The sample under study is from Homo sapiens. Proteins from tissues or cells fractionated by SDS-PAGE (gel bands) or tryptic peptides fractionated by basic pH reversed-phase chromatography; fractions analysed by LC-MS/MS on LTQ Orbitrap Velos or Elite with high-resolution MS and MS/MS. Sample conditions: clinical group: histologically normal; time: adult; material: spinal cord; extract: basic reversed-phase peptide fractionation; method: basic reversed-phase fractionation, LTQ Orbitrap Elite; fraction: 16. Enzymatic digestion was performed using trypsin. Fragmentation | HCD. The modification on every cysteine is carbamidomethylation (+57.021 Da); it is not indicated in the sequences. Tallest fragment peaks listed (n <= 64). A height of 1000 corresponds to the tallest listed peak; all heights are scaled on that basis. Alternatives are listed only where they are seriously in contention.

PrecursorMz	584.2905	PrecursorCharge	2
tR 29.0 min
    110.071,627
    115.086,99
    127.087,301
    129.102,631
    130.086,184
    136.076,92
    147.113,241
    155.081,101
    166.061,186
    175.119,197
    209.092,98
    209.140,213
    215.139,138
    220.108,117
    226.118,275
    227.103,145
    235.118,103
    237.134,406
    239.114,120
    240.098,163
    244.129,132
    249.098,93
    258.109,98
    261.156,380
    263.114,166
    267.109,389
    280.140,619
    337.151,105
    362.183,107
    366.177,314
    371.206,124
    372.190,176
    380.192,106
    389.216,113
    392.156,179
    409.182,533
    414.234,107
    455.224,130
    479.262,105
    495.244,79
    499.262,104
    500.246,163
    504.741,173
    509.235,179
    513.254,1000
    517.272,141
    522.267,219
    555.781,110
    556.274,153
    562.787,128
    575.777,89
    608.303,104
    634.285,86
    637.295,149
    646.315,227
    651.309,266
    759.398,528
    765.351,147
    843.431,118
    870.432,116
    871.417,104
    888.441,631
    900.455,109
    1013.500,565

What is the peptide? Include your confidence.
(carb)-VHELEQQNK [confident, 99%]

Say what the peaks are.
147.113: y1 | 261.156: y2 | 389.216: y3 | 517.272: y4 | 646.315: y5 | 759.398: y6 | 888.441: y7 | 513.254: y8^2 | 280.140: b2 | 409.182: b3 | 522.267: b4 | 651.309: b5 | 129.102: y1-H2O | 130.086: y1-NH3 | 244.129: y2-NH3 | 371.206: y3-H2O | 372.190: y3-NH3 | 499.262: y4-H2O | 500.246: y4-NH3 | 870.432: y7-H2O | 871.417: y7-NH3 | 504.741: y8-NH3^2 | 115.086: a1 | 575.777: parent-NH3^2 | 239.114: internal HE-CO | 240.098: internal EQ-H2O | 249.098: internal HE-H2O | 258.109: internal EQ | 267.109: internal HE | 362.183: internal HEL-H2O | 380.192: internal HEL | 509.235: internal HELE | 110.071: imm(H)